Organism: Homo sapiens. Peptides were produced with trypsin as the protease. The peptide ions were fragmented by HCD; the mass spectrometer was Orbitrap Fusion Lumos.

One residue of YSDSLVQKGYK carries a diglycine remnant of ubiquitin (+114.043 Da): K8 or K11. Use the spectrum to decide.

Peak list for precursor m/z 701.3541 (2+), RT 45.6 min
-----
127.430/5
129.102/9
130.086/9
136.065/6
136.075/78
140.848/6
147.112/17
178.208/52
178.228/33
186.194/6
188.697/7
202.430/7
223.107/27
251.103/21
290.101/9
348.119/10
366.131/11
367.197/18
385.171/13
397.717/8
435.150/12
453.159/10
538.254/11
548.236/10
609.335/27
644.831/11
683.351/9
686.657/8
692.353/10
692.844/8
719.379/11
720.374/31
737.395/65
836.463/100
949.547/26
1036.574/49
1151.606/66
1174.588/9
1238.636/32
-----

The ion evidence from y1 at 147.112 and y3 at 367.197 matches a modified K8 and not a modification on K11. K8 carries the modification: YSDSLVQK(+114.04)GYK.

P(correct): 99%
Identified fragments: 836.463 -> y6; 136.075 -> imm Y; 1151.606 -> y9; 737.395 -> y5; 1036.574 -> y8; 1238.636 -> y10; 720.374 -> y5-NH3; 223.107 -> a2; 609.335 -> y4; 949.547 -> y7; 251.103 -> b2; 367.197 -> y3; 147.112 -> y1; 435.150 -> b4-H2O; 538.254 -> b9-NH3++; 366.131 -> b3; 692.353 -> prec-H2O++; 348.119 -> b3-H2O; 453.159 -> b4; 548.236 -> b5-H2O; 129.102 -> y1-H2O; 130.086 -> y1-NH3; 692.844 -> prec-NH3++